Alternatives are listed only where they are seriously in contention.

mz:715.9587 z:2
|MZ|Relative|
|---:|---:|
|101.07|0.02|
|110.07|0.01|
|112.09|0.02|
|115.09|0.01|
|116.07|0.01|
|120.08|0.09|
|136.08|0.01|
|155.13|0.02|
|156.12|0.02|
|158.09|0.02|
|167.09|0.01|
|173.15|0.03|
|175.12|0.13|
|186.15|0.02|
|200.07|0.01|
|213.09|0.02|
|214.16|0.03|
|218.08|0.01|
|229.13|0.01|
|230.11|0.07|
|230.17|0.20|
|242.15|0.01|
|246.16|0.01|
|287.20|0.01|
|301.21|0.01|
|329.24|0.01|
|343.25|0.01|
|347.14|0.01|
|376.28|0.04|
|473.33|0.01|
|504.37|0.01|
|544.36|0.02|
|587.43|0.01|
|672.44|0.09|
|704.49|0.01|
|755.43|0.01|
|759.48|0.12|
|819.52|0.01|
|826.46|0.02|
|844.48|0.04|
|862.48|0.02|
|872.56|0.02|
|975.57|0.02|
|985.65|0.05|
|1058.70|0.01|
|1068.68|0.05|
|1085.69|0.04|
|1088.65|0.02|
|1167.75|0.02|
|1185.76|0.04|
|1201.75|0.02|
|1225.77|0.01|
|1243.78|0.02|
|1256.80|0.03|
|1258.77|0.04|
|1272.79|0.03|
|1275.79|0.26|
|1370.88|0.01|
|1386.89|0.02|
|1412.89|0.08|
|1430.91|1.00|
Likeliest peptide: [+229.1629]-K[+229.1629]GDILTVAR
How sure: very strong, 99%
Not ruled out: none
Theoretical neutral mass: 1429.9022 Da; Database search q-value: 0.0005; Measured neutral mass: 1429.903 Da; Order not fixed by the main ion series: G2-D3, T6-V7
Fragment annotation: 112.09 [imm R-NH3], 158.09 [y1-NH3], 175.12 [y1], 229.13 [y2-NH3], 230.17 [intact tag], 246.16 [y2], 587.43 [b1], 672.44 [y6], 759.48 [b3], 872.56 [b4], 985.65 [b5], 1068.68 [b6-H2O], 1167.75 [b7-H2O], 1185.76 [b7], 1256.80 [b8], 1430.91 [prec]

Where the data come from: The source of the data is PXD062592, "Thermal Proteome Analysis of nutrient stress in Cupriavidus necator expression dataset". The sample was sourced from Cupriavidus necator H16. The sample: strain: H16; material: cells. enzyme=trypsin. The peptides were measured on Q Exactive. Fragment m/z values are singly charged equivalents where a charge could be assigned, and as recorded otherwise.